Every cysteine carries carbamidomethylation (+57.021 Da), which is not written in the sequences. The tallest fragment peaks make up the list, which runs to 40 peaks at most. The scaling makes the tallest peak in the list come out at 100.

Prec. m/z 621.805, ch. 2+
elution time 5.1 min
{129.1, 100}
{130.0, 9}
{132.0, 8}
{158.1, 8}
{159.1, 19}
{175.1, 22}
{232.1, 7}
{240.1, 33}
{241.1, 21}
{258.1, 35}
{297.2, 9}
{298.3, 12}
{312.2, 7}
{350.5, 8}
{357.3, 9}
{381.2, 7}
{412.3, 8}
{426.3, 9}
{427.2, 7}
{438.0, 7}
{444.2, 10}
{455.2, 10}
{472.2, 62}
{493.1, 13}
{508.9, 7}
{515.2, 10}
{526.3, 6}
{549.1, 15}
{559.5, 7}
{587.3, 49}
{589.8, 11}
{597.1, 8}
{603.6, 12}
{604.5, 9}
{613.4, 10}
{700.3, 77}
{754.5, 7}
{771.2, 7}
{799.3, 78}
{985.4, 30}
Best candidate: KEWVLDCHR (confidence 0.99)
Modified residues: only the fixed ones
Intensity explained: 61%
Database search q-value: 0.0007
Order not shown by the fragments: K1-E2
Fragment assignments: 175.1 (y1), 312.2 (y2), 472.2 (y3), 587.3 (y4), 700.3 (y5), 799.3 (y6), 985.4 (y7), 493.1 (y7²⁺), 258.1 (b2), 444.2 (b3), 158.1 (y1-NH3), 455.2 (y3-NH3), 240.1 (b2-H2O), 426.3 (b3-H2O), 526.3 (b4-NH3), 754.5 (b6-NH3), 159.1 (Imm-W)

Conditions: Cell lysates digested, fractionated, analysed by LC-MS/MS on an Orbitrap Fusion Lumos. The peptides result from digestion with trypsin. Spectra from Orbitrap Fusion Lumos. The fragment scans are low resolution (about ±0.5 m/z).